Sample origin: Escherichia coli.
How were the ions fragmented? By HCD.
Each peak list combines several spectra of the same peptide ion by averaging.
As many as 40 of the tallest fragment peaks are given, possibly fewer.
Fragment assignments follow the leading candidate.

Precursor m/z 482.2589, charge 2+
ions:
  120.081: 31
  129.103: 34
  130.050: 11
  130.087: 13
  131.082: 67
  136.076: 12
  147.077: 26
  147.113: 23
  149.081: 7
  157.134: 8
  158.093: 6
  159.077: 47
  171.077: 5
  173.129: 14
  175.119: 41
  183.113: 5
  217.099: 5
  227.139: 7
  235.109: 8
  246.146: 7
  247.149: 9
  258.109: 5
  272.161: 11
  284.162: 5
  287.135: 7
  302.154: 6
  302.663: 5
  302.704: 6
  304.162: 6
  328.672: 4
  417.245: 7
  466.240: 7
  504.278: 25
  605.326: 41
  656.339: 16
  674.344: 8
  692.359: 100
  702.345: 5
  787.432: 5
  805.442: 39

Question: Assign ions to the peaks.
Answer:
- y1, 175.119
- y2, 304.162
- y3, 417.245
- y4, 504.278
- y5, 605.326
- y6, 692.359
- y7, 805.442
- b2, 159.077
- b3, 272.161
- y1-NH3, 158.093
- y2-NH3, 287.135
- y6-H2O, 674.344
- y7-H2O, 787.432
- a2, 131.082

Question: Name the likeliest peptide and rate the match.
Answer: SALSTSIER
Confidence: very strong
Other contenders: nothing close

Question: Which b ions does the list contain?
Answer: b2 and b3.

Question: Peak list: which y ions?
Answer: y1, y2, y3, y4, y5, y6 and y7.